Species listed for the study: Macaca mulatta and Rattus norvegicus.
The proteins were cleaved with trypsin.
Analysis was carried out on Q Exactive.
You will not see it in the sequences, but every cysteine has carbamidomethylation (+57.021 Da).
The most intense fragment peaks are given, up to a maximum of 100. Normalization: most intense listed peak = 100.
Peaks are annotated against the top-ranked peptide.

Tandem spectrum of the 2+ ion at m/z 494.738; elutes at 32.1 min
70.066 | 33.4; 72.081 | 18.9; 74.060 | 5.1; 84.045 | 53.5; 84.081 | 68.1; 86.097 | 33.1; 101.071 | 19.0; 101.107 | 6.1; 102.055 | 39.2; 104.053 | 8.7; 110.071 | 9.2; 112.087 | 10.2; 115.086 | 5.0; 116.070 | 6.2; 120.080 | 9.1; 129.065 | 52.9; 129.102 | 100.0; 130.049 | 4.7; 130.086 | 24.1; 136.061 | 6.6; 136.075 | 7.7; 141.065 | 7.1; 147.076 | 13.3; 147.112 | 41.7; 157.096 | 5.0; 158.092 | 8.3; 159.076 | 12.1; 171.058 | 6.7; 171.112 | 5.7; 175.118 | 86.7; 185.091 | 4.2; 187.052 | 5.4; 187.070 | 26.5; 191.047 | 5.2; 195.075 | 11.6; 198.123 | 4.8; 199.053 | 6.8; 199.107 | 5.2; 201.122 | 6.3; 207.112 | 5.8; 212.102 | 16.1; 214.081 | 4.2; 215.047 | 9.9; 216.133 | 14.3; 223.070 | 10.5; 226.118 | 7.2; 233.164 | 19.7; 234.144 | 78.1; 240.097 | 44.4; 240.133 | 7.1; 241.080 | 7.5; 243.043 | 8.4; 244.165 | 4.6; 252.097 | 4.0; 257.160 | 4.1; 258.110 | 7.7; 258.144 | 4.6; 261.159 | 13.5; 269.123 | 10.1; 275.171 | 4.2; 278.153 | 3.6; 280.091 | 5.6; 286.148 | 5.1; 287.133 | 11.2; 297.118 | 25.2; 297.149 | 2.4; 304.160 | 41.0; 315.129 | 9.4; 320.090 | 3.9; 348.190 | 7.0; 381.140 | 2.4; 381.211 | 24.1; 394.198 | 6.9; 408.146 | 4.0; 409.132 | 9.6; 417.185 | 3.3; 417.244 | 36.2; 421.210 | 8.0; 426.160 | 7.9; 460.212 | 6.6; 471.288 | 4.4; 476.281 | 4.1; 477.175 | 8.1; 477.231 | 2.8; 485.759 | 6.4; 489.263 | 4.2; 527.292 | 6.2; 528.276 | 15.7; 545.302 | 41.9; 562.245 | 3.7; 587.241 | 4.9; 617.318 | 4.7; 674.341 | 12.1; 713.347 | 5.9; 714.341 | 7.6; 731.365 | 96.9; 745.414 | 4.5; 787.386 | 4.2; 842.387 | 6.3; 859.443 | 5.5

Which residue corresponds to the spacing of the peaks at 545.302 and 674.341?
Delta = 129.039; match: glutamate (E) (residue mass 129.043).

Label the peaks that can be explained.
175.12 (y1); 304.16 (y2); 417.24 (y3); 545.30 (y4); 674.34 (y5); 731.37 (y6); 258.11 (b2); 315.13 (b3); 158.09 (y1-17); 286.15 (y2-18); 527.29 (y4-18); 528.28 (y4-17); 714.34 (y6-17); 421.21 (y7-18^2+); 240.10 (b2-18); 241.08 (b2-17); 297.12 (b3-18); 426.16 (b4-18); 102.06 (a1); 287.13 (a3); 84.05 (immonium E-18); 86.10 (immonium L/I); 101.07 (immonium Q); 112.09 (immonium R-17)

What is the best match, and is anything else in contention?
{"EQGEQLER": "99%"}

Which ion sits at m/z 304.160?
What appears at m/z 304.160 is y2, namely the last 2 residues (ER), charge 1+.

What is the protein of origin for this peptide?
Synaptosomal-associated protein 25 (SNAP25, P60877, Macaca mulatta), residues 52 to 59; the same sequence is also encoded elsewhere (other genes: 1).

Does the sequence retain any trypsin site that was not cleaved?
Missed sites: 0.